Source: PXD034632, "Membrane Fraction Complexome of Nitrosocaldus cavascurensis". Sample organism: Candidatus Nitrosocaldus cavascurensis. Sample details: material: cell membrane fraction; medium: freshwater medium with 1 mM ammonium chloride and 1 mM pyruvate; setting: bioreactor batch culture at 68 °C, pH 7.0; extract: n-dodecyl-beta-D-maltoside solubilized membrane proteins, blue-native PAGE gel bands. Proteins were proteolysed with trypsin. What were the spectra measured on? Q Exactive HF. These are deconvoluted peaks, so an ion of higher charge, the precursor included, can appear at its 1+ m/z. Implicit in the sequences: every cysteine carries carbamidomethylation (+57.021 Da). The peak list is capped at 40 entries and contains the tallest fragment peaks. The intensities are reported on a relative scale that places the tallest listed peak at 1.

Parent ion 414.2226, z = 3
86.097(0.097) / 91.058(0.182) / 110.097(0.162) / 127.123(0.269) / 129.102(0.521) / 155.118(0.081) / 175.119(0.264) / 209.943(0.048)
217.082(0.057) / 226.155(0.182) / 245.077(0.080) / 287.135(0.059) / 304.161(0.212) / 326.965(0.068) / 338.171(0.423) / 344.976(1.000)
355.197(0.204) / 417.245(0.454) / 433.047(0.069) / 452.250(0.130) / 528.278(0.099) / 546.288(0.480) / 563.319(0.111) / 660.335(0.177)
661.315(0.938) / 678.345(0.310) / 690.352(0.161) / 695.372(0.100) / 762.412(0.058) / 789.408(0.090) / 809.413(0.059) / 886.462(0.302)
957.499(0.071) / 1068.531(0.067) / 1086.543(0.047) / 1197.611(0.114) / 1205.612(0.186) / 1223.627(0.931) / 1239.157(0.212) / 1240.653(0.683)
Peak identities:
y1 +R 175.12
y2 +E 304.16
y3 +I 417.25
y4 +E 546.29
y5 +D 661.32
y6 +K 789.41
y7 +P 886.46
y8 +A 957.50
y9 +E 1086.54
b1 +(+26)-K 155.12
b3 +EA 355.20
b4 +P 452.25
b6 +KD 695.37
y2-NH3 287.14
y4-H2O 528.28
y9-H2O 1068.53
b3-NH3 338.17
b5-NH3 563.32
b6-NH3 678.35
a1 127.12
p 1240.65
internal DE-CO 217.08
internal PK 226.16
internal DE 245.08
imm(L/I) 86.10
Peptide: (+26)-KEAPKDEIER - good
Calculated monoisotopic mass: 1239.6459 Da; Intensity explained: 60%; Cleavages seen: 9 of 9; Protein: Uncharacterized protein (NCAV_0491, A0A2K5APX5); Organism: Candidatus Nitrosocaldus